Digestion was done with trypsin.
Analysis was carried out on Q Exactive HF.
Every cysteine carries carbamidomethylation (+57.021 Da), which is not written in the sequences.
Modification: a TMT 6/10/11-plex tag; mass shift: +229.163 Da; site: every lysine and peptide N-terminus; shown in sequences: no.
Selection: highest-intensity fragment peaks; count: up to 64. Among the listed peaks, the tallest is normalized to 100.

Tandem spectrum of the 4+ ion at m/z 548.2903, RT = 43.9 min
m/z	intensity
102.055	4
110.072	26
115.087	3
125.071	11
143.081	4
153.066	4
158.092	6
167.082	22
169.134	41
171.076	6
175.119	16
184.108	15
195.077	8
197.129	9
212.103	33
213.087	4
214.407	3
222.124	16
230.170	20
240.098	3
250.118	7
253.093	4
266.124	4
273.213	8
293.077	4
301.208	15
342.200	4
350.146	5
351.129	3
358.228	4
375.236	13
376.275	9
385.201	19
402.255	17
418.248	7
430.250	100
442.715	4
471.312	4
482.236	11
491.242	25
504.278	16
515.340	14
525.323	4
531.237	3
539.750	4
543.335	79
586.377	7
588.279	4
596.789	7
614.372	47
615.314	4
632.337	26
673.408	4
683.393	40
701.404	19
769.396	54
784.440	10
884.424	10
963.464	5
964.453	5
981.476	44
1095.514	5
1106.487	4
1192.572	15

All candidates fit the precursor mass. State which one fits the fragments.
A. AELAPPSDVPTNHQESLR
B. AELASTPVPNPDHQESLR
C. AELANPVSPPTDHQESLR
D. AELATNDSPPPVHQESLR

AELASTPVPNPDHQESLR (B). Ion matches (b and y): 10 for A, 18 for B, 12 for C and 10 for D.

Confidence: very strong, 99%
Identified fragments:
102.055 → immonium E
110.072 → immonium H
158.092 → y1-17
169.134 → internal PV-28
175.119 → y1
184.108 → internal PN-28
197.129 → internal PV
212.103 → internal PN
213.087 → internal PD
230.170 → whole tag
253.093 → internal DH
266.124 → internal HQ
273.213 → a1
301.208 → b1
350.146 → internal PDH
375.236 → y3
385.201 → y6^2
402.255 → a2
430.250 → b2
442.715 → y7^2
482.236 → y8-18^2
491.242 → y8^2
504.278 → y4
515.340 → a3
525.323 → b3-18
539.750 → y9-17^2
543.335 → b3
586.377 → a4
588.279 → y10-17^2
596.789 → y10^2
614.372 → b4
615.314 → y5-17
632.337 → y5
673.408 → a5
683.393 → b5-18
701.404 → b5
769.396 → y6
784.440 → b6-18
884.424 → y7
963.464 → y8-18
964.453 → y8-17
981.476 → y8
1095.514 → y9
1192.572 → y10